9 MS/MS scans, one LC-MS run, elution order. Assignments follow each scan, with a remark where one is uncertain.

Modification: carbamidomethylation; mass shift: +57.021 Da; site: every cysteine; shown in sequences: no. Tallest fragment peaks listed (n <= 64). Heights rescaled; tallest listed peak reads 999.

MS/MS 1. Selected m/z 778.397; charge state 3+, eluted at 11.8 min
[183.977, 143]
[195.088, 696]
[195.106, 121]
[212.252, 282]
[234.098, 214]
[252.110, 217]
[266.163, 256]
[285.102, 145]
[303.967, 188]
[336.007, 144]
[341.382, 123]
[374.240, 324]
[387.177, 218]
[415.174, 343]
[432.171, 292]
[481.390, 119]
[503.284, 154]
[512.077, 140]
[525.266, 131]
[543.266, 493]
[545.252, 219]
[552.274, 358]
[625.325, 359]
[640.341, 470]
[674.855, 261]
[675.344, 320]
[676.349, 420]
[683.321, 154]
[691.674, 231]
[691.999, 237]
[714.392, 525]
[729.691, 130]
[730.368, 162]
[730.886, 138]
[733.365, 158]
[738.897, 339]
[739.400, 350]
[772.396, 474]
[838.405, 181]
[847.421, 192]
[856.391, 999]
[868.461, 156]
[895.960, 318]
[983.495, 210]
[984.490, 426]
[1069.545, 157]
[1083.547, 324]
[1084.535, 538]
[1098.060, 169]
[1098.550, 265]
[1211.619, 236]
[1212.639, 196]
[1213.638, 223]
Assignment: HGGYKPTDKHKTDLN(+0.98)HENLK
Confidence in the match: highly likely
Next best: n/a
Explained intensity: 64%
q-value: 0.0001
Precursor neutral mass: 2332.169 Da
Assignments:
195.088	b2
234.098	b3-H2O
252.110	b3
266.163	internal-KH
374.240	y3
387.177	a4
415.174	b4
503.284	y4
525.266	b5-H2O
543.266	b5
552.274	b10-H2O++
625.325	b11++
640.341	y5
675.344	y11++
730.886	y12-NH3++
733.365	b13++
739.400	y12++
772.396	precursor-H2O+++
838.405	b15-H2O++
847.421	b15++
856.391	b8
868.461	y7
895.960	y15++
983.495	y8
984.490	b9
1084.535	y9
1098.550	y19++
1212.639	y10
1213.638	y10 iso1

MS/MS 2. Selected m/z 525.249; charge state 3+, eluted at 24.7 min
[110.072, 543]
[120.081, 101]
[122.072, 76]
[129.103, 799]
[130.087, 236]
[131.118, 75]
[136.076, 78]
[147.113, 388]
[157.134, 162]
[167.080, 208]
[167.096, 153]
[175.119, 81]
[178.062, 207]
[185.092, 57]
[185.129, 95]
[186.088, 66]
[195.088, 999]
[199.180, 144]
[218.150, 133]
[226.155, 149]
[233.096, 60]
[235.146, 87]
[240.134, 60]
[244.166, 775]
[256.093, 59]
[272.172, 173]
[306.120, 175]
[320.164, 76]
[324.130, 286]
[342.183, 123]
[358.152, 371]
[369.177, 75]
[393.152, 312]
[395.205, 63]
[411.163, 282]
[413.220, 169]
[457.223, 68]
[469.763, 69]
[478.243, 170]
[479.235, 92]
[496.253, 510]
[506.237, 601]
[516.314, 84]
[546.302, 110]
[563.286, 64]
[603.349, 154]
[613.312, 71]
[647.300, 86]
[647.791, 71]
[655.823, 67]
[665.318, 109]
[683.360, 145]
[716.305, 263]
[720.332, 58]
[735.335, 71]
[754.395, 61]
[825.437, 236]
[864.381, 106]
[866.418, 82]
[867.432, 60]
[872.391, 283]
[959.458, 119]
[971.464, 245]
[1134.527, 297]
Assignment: EMANMKEDFEKAK with an M+3 precursor
Confidence in the match: more likely than not
Next best: n/a
Precursor neutral mass: 1572.725 Da (M+3 peak)
Assignments:
120.081	immonium F
129.103	y1-H2O
130.087	y1-NH3
147.113	y1
218.150	y2
233.096	a2
563.286	y9++
655.823	y11++
866.418	y7

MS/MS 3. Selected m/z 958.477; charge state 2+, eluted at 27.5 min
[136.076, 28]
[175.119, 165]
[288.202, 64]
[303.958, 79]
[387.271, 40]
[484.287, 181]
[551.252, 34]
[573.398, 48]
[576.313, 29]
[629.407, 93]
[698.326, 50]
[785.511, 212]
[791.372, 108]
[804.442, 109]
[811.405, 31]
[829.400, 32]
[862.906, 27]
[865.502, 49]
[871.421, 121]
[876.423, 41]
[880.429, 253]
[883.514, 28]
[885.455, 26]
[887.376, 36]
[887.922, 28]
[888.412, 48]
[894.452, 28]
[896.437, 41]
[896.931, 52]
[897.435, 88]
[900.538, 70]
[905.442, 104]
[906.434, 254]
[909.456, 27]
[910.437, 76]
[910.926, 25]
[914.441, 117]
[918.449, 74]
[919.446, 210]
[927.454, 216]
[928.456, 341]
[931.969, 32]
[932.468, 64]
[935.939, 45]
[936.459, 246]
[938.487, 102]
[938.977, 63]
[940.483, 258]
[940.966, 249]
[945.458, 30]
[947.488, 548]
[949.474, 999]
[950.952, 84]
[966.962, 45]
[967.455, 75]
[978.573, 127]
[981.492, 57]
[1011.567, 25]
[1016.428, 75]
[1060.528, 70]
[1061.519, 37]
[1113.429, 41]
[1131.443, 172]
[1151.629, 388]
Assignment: ELTYQTEEDRKNVLR + a sodium ion in place of a proton (+21.982 Da) (site open)
Confidence in the match: highly likely
Next best: n/a
Precursor neutral mass: 1914.939 Da
Assignments:
136.076	immonium Y
175.119	y1
288.202	y2
387.271	y3
484.287	y4-NH3
629.407	y5
785.511	y6
862.906	b14-NH3++
871.421	b14++
883.514	y7-NH3
887.376	b7
900.538	y7
949.474	precursor-H2O++
1011.567	y8-H2O
1113.429	b9-H2O
1131.443	b9

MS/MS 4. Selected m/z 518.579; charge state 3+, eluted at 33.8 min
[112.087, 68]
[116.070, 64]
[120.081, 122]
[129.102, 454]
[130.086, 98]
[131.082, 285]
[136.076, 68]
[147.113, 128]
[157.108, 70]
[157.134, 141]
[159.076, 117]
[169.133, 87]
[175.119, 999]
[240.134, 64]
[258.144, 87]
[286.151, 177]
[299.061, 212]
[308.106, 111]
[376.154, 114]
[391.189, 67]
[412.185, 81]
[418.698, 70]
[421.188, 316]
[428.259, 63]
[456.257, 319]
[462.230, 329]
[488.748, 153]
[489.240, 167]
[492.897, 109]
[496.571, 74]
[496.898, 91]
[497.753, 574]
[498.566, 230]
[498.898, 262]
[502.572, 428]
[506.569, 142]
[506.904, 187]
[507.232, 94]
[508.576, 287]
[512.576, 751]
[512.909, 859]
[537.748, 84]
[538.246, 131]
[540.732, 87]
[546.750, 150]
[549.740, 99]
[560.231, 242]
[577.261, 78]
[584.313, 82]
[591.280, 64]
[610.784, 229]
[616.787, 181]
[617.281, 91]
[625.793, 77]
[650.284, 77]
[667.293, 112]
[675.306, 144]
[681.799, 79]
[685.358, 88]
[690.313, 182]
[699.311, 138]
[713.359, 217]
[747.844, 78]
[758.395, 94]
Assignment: RVAEQELLDASER with a calcium ion in place of two protons (+37.947 Da); the site is not settled
Confidence in the match: highly likely
Next best: n/a
Precursor neutral mass: 1552.715 Da
Assignments:
112.087	immonium R-NH3
120.081	b2-NH3++
131.082	internal-AS-CO
157.108	y1-H2O
159.076	internal-AS
175.119	y1
286.151	y2-H2O
376.154	b6++
391.189	y3
428.259	a4
456.257	b4
462.230	y4
489.240	b8++
512.576	precursor-H2O+++
512.909	precursor-NH3+++
537.748	b9-H2O++
538.246	b9-NH3++
540.732	y9-H2O++
546.750	b9++
549.740	y9++
560.231	y5-NH3
577.261	y5
584.313	b5
616.787	b11-H2O++
617.281	b11-NH3++
625.793	b11++
681.799	b12-NH3++
690.313	b12++
699.311	y12++

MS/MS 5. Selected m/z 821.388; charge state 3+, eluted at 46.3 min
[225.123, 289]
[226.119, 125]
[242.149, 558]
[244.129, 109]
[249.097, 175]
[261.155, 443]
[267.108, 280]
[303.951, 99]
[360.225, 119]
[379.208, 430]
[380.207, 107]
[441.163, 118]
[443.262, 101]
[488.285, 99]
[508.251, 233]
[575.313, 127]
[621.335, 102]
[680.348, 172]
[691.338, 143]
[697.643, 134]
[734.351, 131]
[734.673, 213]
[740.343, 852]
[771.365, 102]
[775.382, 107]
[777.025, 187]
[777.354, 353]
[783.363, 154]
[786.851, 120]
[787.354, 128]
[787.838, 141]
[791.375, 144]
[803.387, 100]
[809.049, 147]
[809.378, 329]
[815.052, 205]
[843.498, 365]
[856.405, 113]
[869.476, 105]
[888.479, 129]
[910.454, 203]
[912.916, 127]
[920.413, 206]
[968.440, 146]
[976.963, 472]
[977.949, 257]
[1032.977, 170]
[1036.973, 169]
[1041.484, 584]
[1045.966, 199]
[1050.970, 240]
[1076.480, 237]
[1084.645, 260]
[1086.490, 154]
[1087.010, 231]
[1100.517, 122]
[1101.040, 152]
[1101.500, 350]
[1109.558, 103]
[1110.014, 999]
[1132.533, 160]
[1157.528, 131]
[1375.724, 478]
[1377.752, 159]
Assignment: IQHELEEAEERADIAESQVNK and an aluminium ion in place of three protons (+23.958 Da), position not fixed by the fragments
Confidence in the match: about even
Next best: LQHELEEAEERADIAESQVNK and an aluminium ion in place of three protons (+23.958 Da), position not fixed by the fragments (about even)
Mass alone cannot separate the I and L versions.
Precursor neutral mass: 2461.142 Da
Assignments for the first candidate:
225.123	b2-NH3
242.149	b2
244.129	y2-NH3
261.155	y2
360.225	y3
379.208	b3
488.285	y4
508.251	b4
575.313	y5
621.335	b5
680.348	y12++
787.838	b13++
888.479	y8
977.949	y17++
1101.500	b19++

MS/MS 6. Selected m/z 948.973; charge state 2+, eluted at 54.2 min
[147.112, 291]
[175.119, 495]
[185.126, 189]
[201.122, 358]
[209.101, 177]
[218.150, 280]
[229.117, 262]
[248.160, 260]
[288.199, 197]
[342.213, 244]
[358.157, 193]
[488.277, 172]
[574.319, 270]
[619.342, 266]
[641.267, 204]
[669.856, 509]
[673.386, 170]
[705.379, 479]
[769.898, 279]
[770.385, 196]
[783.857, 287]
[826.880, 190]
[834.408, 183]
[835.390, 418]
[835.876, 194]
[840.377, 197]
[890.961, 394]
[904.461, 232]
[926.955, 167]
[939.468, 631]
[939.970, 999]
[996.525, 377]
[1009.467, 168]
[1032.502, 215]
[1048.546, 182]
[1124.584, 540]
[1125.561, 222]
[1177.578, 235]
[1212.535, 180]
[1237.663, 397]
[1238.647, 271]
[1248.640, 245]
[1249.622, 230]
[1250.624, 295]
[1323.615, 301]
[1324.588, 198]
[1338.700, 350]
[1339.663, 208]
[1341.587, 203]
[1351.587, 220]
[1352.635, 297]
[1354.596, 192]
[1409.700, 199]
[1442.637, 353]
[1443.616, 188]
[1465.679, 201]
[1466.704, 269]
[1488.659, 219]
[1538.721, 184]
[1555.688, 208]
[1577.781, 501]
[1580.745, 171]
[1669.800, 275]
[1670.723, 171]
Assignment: VKNLTEEMAGLDENIAK with a sodium ion in place of a proton (+21.982 Da); the site is not settled
Confidence in the match: highly likely
Next best: n/a
Precursor neutral mass: 1895.931 Da
Assignments:
147.112	y1
201.122	y2-NH3
218.150	y2
342.213	b3
574.319	y5
783.857	b14++
826.880	y15-NH3++
835.390	y15++
939.970	precursor-H2O++
1212.535	y11
1323.615	b12
1324.588	y12-NH3
1341.587	y12
1442.637	y13
1538.721	y14-NH3

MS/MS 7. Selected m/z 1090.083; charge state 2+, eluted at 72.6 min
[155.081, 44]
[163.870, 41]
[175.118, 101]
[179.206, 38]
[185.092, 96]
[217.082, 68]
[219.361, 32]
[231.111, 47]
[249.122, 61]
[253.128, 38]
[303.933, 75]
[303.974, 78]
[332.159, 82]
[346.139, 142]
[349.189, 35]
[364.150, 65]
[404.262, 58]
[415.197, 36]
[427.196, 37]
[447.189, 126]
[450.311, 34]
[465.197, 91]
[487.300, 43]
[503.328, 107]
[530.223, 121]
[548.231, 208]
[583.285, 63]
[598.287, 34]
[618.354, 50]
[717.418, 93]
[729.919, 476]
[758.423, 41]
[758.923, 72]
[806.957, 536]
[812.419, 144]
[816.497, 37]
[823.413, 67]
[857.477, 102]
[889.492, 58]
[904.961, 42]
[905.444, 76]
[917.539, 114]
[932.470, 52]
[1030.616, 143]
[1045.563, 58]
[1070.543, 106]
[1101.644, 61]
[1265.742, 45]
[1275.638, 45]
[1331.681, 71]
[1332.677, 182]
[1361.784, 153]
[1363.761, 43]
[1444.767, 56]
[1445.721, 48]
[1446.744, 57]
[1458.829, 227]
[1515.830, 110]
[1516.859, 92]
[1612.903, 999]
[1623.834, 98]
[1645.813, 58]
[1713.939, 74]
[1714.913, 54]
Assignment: DTFTTPGPPYALTVVDVTKR with an M+1 precursor
Confidence in the match: almost certain
Next best: n/a
Explained intensity: 69%
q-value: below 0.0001
Precursor neutral mass: 2178.151 Da (M+1 peak)
Assignments:
155.081	internal-PG
175.118	y1
217.082	b2
231.111	internal-TF-H2O
249.122	internal-TF
332.159	internal-PYA
346.139	b3-H2O
349.189	internal-PGPP
364.150	b3
404.262	y3
415.197	internal-GPPY
447.189	b4-H2O
465.197	b4
503.328	y4
548.231	b5-H2O
583.285	internal-PGPPYA
618.354	y5
717.418	y6
729.919	y13++
758.423	y14++
758.923	y14++ iso1
806.957	y15++
816.497	y7
857.477	y16++
917.539	y8
1030.616	y9
1101.644	y10
1361.784	y12
1458.829	y13
1515.830	y14
1612.903	y15
1713.939	y16

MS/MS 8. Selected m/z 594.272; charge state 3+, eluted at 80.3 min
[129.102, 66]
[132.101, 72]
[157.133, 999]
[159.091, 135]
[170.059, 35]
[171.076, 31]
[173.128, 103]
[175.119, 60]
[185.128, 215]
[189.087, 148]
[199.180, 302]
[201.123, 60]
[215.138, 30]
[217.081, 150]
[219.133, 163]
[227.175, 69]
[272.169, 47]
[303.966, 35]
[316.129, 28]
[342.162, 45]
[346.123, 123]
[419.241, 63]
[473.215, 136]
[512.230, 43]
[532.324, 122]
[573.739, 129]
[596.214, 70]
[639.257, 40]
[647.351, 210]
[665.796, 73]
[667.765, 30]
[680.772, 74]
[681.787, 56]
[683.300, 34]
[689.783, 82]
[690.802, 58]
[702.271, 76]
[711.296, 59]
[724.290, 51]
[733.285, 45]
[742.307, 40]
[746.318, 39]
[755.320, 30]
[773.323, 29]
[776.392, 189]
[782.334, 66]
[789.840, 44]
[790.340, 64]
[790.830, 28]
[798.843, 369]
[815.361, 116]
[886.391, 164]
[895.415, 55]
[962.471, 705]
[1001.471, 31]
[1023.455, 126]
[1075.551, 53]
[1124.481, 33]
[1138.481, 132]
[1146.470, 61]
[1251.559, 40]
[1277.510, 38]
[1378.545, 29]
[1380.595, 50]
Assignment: AISEELDHALNDMTSI, carrying a sodium ion in place of a proton (+21.982 Da) at an undetermined site
Confidence in the match: highly likely
Next best: n/a
Precursor neutral mass: 1779.794 Da
Assignments:
132.101	y1
157.133	a2
171.076	internal-TS-H2O
185.128	b2
189.087	internal-TS
201.123	y2-H2O
217.081	internal-SE
219.133	y2
346.123	internal-SEE
512.230	y9++
665.796	b12++
690.802	y12++
702.271	y6
746.318	y13-H2O++
755.320	y13++
773.323	b14-NH3++
789.840	y14-H2O++
790.340	y14-H2O++ iso1
798.843	y14++
815.361	y7
886.391	y8
895.415	b8
1023.455	y9
1138.481	y10
1251.559	y11
1380.595	y12

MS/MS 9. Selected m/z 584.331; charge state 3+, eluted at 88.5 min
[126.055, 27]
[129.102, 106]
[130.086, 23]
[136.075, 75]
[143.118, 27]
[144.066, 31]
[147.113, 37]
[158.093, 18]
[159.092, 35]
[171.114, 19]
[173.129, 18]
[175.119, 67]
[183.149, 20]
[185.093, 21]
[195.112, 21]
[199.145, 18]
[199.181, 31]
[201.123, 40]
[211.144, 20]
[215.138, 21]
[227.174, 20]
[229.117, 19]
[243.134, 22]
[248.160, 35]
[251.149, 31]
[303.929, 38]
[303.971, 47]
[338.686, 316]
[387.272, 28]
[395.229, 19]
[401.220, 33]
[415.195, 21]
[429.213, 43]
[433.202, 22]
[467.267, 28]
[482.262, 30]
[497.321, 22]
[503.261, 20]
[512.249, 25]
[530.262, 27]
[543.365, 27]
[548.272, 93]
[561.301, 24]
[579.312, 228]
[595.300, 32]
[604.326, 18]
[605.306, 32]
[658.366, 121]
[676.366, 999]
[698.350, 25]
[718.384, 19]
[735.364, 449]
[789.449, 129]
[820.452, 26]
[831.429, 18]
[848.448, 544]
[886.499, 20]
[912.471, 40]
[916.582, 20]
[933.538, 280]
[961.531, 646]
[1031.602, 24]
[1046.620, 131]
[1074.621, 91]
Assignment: unassigned
Precursor neutral mass: 1749.971 Da

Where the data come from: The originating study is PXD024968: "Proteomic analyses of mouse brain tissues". organism=Mus musculus. Proteolysis was carried out with trypsin. Instrument = Q Exactive HF; fragmentation = HCD.